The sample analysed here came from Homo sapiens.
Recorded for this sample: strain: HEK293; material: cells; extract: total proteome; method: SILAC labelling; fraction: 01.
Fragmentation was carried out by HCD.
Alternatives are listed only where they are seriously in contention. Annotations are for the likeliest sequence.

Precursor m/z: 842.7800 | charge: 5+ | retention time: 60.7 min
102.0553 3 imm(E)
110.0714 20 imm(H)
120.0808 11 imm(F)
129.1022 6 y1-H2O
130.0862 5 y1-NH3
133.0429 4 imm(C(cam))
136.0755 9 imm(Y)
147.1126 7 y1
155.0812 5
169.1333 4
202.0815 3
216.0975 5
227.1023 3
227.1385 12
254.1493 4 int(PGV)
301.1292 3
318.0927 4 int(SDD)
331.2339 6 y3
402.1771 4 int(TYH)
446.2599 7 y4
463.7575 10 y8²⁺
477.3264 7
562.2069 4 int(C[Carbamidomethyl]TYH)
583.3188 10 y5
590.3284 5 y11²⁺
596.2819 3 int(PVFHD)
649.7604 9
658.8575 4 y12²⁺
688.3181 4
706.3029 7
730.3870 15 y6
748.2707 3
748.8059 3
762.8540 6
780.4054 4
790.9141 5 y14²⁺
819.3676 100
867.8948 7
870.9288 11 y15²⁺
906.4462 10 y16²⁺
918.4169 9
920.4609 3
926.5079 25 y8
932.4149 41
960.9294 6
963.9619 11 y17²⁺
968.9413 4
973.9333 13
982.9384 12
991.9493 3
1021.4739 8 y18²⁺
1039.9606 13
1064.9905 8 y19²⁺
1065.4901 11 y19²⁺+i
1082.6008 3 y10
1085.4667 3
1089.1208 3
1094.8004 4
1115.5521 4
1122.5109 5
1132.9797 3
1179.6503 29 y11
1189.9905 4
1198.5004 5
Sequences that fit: {"LLC[Carbamidomethyl]YNRGC[Carbamidomethyl]GQRFDPETNSDDAC[Carbamidomethyl]TYHPGVPVFHDALK": 0.90}
Modified residues: carbamidomethylation on C3, carbamidomethylation on C8 and carbamidomethylation on C22; Formula: C181H269N53O58S3; Monoisotopic mass: 4208.8891 Da; Intensity explained: 45%; Organism: Homo sapiens